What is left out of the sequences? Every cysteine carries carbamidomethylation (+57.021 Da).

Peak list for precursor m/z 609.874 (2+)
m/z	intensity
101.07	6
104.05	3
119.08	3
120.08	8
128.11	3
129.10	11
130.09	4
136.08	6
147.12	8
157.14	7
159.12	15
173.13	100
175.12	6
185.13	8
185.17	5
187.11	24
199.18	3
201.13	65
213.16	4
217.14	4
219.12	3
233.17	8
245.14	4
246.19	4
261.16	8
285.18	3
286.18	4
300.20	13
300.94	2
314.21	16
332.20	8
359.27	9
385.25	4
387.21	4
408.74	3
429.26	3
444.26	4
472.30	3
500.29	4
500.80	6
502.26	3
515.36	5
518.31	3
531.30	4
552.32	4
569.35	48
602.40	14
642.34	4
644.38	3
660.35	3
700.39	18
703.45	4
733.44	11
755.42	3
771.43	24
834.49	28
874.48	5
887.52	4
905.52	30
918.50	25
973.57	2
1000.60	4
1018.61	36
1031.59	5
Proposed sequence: TVLATMSGVLVK [probable]
Theoretical neutral mass: 1217.7053 Da; Bond coverage: 9 of 11; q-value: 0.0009
Annotated peaks:
101.07	6	?
104.05	3	Imm-M
119.08	3	?
120.08	8	?
128.11	3	?
129.10	11	y_1-H2O
130.09	4	y_1-NH3
136.08	6	?
147.12	8	y_1
157.14	7	internal LA-CO
159.12	15	?
173.13	100	a_2
175.12	6	?
185.13	8	internal LA
185.17	5	internal VL-CO
187.11	24	?
199.18	3	?
201.13	65	b_2
213.16	4	internal VL
217.14	4	?
219.12	3	?
233.17	8	?
245.14	4	?
246.19	4	y_2
261.16	8	?
285.18	3	?
286.18	4	internal LAT
300.20	13	?
300.94	2	?
314.21	16	b_3
332.20	8	?
359.27	9	y_3
385.25	4	b_4
387.21	4	?
408.74	3	y_8-H2O(2+)
429.26	3	?
444.26	4	y_9-H2O(2+)
472.30	3	?
500.29	4	?
500.80	6	y_10-H2O(2+)
502.26	3	?
515.36	5	y_5
518.31	3	?
531.30	4	?
552.32	4	?
569.35	48	?
602.40	14	y_6
642.34	4	?
644.38	3	?
660.35	3	?
700.39	18	?
703.45	4	?
733.44	11	y_7
755.42	3	?
771.43	24	?
834.49	28	y_8
874.48	5	?
887.52	4	y_9-H2O
905.52	30	y_9
918.50	25	?
973.57	2	?
1000.60	4	y_10-H2O
1018.61	36	y_10
1031.59	5	?

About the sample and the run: Experimental condition: material: bacterial cells; medium: meat simulation medium; time: exponential growth phase. Protease for the digest: trypsin. For these measurements the instrument was Q Exactive HF-X and fragmentation was done by HCD.